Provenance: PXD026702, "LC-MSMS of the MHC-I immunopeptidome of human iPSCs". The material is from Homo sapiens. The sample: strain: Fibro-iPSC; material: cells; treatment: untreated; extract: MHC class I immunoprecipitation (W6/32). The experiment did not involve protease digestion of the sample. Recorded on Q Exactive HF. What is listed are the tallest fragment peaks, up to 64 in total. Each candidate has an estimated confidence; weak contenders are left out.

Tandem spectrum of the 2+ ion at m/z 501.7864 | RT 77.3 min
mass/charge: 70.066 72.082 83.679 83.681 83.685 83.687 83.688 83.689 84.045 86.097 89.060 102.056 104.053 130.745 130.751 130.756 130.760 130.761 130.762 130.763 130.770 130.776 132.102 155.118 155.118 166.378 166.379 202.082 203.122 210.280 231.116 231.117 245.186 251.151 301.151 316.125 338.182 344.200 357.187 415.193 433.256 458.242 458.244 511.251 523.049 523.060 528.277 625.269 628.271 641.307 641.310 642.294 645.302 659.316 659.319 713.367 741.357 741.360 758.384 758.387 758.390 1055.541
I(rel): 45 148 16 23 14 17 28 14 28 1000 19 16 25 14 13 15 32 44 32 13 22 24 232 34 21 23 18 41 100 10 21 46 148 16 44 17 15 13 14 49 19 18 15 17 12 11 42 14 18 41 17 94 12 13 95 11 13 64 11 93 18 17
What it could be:
1. VMLNSNVLL | 0.99
Modified residues: none
Calculated mass: 1001.5580 Da
Precursor error: +0.3 ppm
Matched peaks: 72.082 imm. V, 86.097 imm. L/I, 104.053 imm. M, 132.102 y1, 202.082 int NS, 203.122 a2, 231.116 b2, 245.186 y2, 301.151 int SNV, 316.125 int NSN, 344.200 b3, 415.193 int NSNV, 458.244 b4, 641.307 b6-H2O, 642.294 b6-NH3, 659.319 b6, 741.360 b7-NH3, 758.387 b7